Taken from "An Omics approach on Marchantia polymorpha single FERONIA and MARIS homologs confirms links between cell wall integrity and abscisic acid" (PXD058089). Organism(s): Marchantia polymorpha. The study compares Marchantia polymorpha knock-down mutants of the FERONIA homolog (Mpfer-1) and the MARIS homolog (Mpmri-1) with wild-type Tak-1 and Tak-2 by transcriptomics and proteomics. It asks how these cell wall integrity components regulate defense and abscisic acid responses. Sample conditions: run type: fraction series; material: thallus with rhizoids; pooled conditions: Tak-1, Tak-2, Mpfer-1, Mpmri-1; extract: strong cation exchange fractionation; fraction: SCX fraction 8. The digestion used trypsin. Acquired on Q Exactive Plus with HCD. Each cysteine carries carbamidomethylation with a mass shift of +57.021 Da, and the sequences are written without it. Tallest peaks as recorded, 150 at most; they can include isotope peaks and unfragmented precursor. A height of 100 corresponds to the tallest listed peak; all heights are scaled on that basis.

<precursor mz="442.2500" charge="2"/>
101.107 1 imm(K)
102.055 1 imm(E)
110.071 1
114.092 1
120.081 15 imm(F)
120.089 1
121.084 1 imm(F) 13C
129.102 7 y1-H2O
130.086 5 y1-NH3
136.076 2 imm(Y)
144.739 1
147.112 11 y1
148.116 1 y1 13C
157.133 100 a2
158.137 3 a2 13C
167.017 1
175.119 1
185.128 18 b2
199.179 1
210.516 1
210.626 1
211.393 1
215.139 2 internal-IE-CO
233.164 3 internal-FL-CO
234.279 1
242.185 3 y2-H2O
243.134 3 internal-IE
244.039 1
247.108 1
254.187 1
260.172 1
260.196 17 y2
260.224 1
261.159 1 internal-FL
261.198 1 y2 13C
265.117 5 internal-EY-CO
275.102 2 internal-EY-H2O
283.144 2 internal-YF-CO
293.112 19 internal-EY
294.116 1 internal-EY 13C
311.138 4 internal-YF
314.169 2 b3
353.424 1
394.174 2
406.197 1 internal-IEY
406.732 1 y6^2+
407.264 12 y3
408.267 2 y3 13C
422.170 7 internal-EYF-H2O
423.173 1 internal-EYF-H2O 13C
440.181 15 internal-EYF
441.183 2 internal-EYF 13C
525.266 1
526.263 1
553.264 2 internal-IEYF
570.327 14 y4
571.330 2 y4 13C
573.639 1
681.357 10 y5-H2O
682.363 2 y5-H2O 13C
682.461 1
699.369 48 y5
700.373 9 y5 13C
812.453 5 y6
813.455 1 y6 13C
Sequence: AIEYFLK
Est. probability: 99%
Chemical formula: C44H66N8O11
Calculated mass: 882.4851 Da
Mass error: +0.4 ppm
Protein match: Adenylosuccinate lyase (AXG93_2752s1670, A0A176VV32)
Protein's organism: Marchantia polymorpha
Neutral mass: 882.485 Da
Order taken from the database: none